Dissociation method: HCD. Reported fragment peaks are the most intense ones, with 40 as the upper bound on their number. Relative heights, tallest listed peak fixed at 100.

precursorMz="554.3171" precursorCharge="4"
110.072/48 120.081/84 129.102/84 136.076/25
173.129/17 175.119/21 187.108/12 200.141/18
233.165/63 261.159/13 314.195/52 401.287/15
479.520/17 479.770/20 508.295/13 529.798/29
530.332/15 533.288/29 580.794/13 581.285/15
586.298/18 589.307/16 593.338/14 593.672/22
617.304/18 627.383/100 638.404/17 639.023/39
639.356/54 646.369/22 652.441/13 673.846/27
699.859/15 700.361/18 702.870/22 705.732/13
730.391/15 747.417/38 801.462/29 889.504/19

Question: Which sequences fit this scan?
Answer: VSIHSSGFRDFLLKPELLR
How sure: near certain, 99%
Competing matches: none found

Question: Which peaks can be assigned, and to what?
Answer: 110.072 is imm(H), 120.081 is imm(F), 175.119 is y1, 187.108 is b2, 233.165 is FL-CO internal, 261.159 is FL internal, 314.195 is y5^2, 401.287 is y3, 479.520 is y16^4, 479.770 is y16^4 iso1, 530.332 is y4, 593.338 is y15^3, 593.672 is y15^3 iso1, 617.304 is b11^2, 627.383 is y5, 639.023 is y16^3, 639.356 is y16^3 iso1, 673.846 is b12^2, 705.732 is y18^3, 730.391 is b13^2, 889.504 is y15^2
Further peaks fit a co-eluting peptide: ISRLPAYLTIQMVR (3+), giving 533.288 is y4, 646.369 is y5, 747.417 is y6, 801.462 is b7